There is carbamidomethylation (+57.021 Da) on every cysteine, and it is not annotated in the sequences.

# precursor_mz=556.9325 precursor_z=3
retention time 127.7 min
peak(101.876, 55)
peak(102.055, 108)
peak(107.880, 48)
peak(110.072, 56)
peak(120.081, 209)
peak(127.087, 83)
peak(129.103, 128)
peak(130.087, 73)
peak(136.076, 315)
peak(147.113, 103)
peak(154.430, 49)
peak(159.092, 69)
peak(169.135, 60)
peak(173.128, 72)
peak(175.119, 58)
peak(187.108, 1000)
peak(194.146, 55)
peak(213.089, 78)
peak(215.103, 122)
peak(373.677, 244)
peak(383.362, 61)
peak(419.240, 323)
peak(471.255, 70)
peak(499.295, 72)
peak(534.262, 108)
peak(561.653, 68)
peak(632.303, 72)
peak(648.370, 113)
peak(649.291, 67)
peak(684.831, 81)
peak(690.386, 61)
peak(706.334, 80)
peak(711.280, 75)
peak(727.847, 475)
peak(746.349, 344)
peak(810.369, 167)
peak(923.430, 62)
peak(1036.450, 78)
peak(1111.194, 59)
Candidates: no peptide assigned

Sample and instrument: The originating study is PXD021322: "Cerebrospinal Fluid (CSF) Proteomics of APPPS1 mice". The sample under study is from Mus musculus. Recorded for this sample: material: cerebrospinal fluid; time: adult. enzyme=trypsin. Setup: Q Exactive, HCD.